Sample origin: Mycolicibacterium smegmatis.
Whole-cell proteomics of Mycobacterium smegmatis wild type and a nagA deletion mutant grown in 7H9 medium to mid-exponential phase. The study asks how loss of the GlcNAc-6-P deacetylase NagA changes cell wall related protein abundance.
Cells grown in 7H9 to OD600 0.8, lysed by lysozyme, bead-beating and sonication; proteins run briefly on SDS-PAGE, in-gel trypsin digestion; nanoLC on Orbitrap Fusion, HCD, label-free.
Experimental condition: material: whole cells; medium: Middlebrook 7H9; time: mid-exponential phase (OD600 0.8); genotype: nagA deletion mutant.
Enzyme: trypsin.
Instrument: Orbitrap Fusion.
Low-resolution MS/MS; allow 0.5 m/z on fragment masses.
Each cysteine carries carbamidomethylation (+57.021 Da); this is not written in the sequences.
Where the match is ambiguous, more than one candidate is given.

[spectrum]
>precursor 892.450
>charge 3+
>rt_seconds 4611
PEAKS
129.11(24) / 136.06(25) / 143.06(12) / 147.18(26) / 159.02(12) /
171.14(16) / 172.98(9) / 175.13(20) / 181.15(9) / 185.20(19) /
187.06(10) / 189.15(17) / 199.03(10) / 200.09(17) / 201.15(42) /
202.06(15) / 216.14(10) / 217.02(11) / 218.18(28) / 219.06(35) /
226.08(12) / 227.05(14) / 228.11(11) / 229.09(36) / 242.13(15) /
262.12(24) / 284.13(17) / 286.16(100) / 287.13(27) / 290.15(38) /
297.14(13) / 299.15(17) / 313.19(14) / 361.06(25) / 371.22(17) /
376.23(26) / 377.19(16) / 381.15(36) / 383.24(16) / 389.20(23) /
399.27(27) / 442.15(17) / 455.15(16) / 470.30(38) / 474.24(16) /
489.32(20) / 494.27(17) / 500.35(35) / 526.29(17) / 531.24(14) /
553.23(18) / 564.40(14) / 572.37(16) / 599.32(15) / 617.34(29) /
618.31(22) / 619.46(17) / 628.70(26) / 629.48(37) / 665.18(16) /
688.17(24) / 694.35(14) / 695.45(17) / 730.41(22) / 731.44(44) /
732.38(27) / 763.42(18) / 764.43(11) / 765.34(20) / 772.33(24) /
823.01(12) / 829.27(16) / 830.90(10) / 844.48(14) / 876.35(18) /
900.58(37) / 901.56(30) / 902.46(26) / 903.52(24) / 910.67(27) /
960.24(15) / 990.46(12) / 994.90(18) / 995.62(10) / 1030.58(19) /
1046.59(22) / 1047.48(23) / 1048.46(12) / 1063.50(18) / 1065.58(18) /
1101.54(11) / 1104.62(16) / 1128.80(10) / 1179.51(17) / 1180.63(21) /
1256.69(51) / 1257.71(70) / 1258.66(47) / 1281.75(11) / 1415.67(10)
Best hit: DLGLAM[+15.9949]AAVSSTGASAPLGSHAAEIYAK, 99%
Calculated mass: 2674.3272 Da
Matched intensity: 31%
Protein match: 3-hydroxyisobutyrate dehydrogenase (mmsB, A0QSJ0)
Protein positions: 244-271
Measured neutral mass: 2674.328 Da
Peak identities: 129.11 (y1-H2O+) | 136.06 (Imm-Y) | 147.18 (y1+) | 201.15 (a2+) | 218.18 (y2+) | 229.09 (b2+) | 286.16 (b3+) | 381.15 (y3+) | 383.24 (y7++) | 399.27 (b4+) | 470.30 (b5+) | 494.27 (y4+) | 599.32 (b6-H2O+) | 617.34 (b6+) | 694.35 (y6+) | 731.44 (a8+) | 765.34 (y7+) | 900.58 (y19-H2O++) | 902.46 (y8+) | 1046.59 (y10+) | 1256.69 (y12+)